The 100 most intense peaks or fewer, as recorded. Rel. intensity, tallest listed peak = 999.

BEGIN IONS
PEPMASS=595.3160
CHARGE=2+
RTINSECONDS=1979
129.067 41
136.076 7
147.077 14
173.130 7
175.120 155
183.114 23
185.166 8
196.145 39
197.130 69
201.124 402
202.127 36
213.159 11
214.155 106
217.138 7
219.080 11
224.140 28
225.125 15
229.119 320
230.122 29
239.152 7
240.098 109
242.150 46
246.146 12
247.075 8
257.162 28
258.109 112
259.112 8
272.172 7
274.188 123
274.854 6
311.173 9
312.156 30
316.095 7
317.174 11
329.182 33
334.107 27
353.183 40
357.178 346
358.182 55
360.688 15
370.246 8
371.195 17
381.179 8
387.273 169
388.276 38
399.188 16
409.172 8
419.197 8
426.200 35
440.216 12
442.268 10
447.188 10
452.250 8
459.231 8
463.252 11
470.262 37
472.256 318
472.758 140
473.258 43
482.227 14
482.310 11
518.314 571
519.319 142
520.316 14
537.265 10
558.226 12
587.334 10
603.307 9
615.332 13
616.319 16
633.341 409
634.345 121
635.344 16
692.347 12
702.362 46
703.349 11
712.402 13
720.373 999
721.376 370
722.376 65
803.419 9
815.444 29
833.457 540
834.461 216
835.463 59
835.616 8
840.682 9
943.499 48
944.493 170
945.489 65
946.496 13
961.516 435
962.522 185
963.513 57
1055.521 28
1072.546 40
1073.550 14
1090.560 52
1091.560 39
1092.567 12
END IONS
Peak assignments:
175.120,y1
274.188,y2
387.273,y3
518.314,y4
633.341,y5
317.174,y5++
720.373,y6
360.688,y6++
833.457,y7
961.516,y8
1090.560,y9
229.119,b2
357.178,b3
470.262,b4
257.162,y2-NH3
370.246,y3-NH3
616.319,y5-NH3
702.362,y6-H2O
703.349,y6-NH3
815.444,y7-H2O
943.499,y8-H2O
944.493,y8-NH3
472.256,y8-H2O++
1072.546,y9-H2O
537.265,y9-NH3++
452.250,b4-H2O
201.124,a2
329.182,a3
442.268,a4
185.166,int(IV-CO)
213.159,int(IV)
214.155,int(QL-CO)
219.080,int(N[Deamidated]M-CO)
240.098,int(EQ-H2O)
242.150,int(QL)
247.075,int(N[Deamidated]M)
258.109,int(EQ)
316.095,int(SN[Deamidated]M-H2O)
334.107,int(SN[Deamidated]M)
353.183,int(EQL-H2O)
371.195,int(EQL)
459.231,int(N[Deamidated]MIV)
202.127,a2 isotope
230.122,b2 isotope
259.112,int(EQ) isotope
358.182,b3 isotope
388.276,y3 isotope
472.758,y8-H2O++ isotope
473.258,y8-H2O++ 2nd isotope
519.319,y4 isotope
634.345,y5 isotope
635.344,y5 2nd isotope
721.376,y6 isotope
722.376,y6 2nd isotope
834.461,y7 isotope
835.463,y7 2nd isotope
945.489,y8-NH3 isotope
946.496,y8-NH3 2nd isotope
962.522,y8 isotope
1073.550,y9-H2O isotope
1091.560,y9 isotope
1092.567,y9 2nd isotope
Rank 1: VEQLSN[Deamidated]MIVR
Match probability: 99%
Could also be: none found
Modifications: deamidation on N6
Elemental formula: C50H88N14O17S
Precursor mass error: +0.2 ppm
Bonds covered: 9 of 9

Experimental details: The sample was prepared from Homo sapiens. The proteins were cleaved with trypsin. The fragmentation method was HCD.